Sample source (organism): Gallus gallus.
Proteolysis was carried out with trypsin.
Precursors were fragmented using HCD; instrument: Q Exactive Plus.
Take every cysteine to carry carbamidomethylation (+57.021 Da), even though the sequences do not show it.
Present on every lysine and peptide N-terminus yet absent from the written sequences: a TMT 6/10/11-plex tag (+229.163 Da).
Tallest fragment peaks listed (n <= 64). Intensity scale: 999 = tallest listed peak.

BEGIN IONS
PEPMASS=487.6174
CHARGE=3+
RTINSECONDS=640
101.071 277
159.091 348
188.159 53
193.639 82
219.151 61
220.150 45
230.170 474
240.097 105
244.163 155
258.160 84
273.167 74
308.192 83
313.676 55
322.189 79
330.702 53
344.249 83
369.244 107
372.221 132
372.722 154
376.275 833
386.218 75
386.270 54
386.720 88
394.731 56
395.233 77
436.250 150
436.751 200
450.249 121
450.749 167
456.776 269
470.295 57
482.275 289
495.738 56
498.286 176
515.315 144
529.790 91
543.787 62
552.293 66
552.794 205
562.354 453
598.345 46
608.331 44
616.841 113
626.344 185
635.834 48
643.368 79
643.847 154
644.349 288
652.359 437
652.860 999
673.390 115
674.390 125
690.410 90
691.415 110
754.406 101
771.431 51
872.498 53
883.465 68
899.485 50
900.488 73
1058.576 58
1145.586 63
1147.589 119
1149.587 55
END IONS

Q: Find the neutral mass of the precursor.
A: The m/z less the proton mass (1.00728), all multiplied by 3, is 1459.830 Da.

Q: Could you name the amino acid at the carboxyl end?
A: K (lysine).

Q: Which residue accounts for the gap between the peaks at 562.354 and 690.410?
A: The gap equals 128.056 and corresponds to glutamine (Q), which has a residue mass of 128.059.

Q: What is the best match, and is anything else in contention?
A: REQQQWK, probability 0.99

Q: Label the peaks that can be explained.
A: imm(Q) 101.07 | imm(W) 159.09 | b1++ 193.64 | cleaved tag 230.17 | b2++ 258.16 | y2-NH3++ 273.17 | b3-NH3++ 313.68 | b3++ 322.19 | y1 376.28 | b4++ 386.22 | b1 386.27 | b5++ 450.25 | b2-NH3 498.29 | b2 515.32 | y2 562.35 | b3-NH3 626.34 | b3 643.37 | y3-NH3 673.39 | y3 690.41 | b4-NH3 754.41 | b4 771.43 | b5 899.49

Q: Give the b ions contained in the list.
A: b1, b2, b3, b4 and b5.

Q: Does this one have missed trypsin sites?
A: The peptide has 1, after R1.

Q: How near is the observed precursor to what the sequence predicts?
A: Calculation gives m/z 487.6173, hence an error of +0.2 ppm.